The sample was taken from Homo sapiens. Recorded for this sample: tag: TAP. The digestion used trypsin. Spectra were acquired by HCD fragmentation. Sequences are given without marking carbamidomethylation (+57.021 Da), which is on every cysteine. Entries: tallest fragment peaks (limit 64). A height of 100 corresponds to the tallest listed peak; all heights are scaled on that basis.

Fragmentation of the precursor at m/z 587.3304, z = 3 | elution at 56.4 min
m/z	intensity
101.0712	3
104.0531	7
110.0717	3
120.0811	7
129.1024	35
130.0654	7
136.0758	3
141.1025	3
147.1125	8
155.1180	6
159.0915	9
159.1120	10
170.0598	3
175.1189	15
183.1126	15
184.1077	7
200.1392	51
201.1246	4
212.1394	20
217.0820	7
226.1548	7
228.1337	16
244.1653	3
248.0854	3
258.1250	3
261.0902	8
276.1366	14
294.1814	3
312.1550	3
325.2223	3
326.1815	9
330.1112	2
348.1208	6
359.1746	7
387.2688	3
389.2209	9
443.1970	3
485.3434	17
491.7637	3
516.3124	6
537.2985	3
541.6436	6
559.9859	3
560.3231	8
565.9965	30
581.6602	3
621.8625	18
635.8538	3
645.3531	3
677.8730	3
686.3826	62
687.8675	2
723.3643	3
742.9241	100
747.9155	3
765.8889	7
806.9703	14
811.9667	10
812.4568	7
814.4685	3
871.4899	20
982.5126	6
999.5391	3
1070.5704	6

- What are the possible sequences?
  M(ox)KIETNRLLEELVR
Confidence in the match: 99%

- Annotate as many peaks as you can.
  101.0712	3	?
104.0531	7	immonium M
110.0717	3	?
120.0811	7	?
129.1024	35	?
130.0654	7	?
136.0758	3	?
141.1025	3	?
147.1125	8	?
155.1180	6	?
159.0915	9	?
159.1120	10	?
170.0598	3	?
175.1189	15	y1
183.1126	15	?
184.1077	7	?
200.1392	51	?
201.1246	4	?
212.1394	20	b2-CH4SO
217.0820	7	?
226.1548	7	?
228.1337	16	?
244.1653	3	?
248.0854	3	?
258.1250	3	b2-H2O
261.0902	8	?
276.1366	14	b2
294.1814	3	?
312.1550	3	?
325.2223	3	b3-CH4SO
326.1815	9	?
330.1112	2	?
348.1208	6	?
359.1746	7	?
387.2688	3	y3
389.2209	9	b3
443.1970	3	?
485.3434	17	?
491.7637	3	?
516.3124	6	y4
537.2985	3	?
541.6436	6	?
559.9859	3	?
560.3231	8	?
565.9965	30	parent-CH4SO(3+)
581.6602	3	?
621.8625	18	y10(2+)
635.8538	3	?
645.3531	3	y5
677.8730	3	y11-NH3(2+)
686.3826	62	y11(2+)
687.8675	2	?
723.3643	3	?
742.9241	100	y12(2+)
747.9155	3	?
765.8889	7	?
806.9703	14	y13(2+)
811.9667	10	?
812.4568	7	?
814.4685	3	?
871.4899	20	?
982.5126	6	?
999.5391	3	?
1070.5704	6	?

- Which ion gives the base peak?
  That peak, m/z 742.9241, is y12(2+): the last 12 residues (IETNRLLEELVR), charge 2+.